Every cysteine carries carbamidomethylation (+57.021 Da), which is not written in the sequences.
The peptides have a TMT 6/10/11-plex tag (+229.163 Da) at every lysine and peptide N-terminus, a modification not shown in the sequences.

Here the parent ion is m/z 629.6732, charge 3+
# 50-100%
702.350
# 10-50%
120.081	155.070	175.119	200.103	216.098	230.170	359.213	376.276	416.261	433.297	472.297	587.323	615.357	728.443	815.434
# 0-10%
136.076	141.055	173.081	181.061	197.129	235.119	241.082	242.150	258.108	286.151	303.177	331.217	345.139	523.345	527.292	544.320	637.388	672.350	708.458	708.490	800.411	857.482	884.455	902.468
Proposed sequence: ELDDISQEIAQLQR, very strong, 99%
Mods: only the fixed ones | Formula: C77[13C]4H136N21[15N]O29 | Matched intensity: 74% | Backbone bonds with an ion: 13 of 13 | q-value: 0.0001 | Protein: Epidermal growth factor receptor substrate 15-like 1 (Eps15l1, Q60902) | Position in protein: 383-396 | Taxon: Mus musculus | Measured neutral mass: 1885.998 Da | Order not fixed by the main ion series: none
Ions assigned:
702.350 → b4
615.357 → y5
230.170 → intact tag
587.323 → b3
728.443 → y6
175.119 → y1
359.213 → b1
200.103 → AQ internal
416.261 → y3
472.297 → b2
216.098 → SQ internal
815.434 → b5
884.455 → b6-H2O
286.151 → y2-NH3
242.150 → QL internal
258.108 → QE internal
303.177 → y2
544.320 → y4
857.482 → y7
527.292 → y4-NH3
902.468 → b6
331.217 → a1
345.139 → SQE internal

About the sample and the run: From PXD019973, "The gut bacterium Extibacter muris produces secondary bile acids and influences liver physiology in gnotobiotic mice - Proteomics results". The sample originates from Mus musculus. The sample: material: liver. Digest: trypsin. For these measurements the instrument was Q Exactive HF.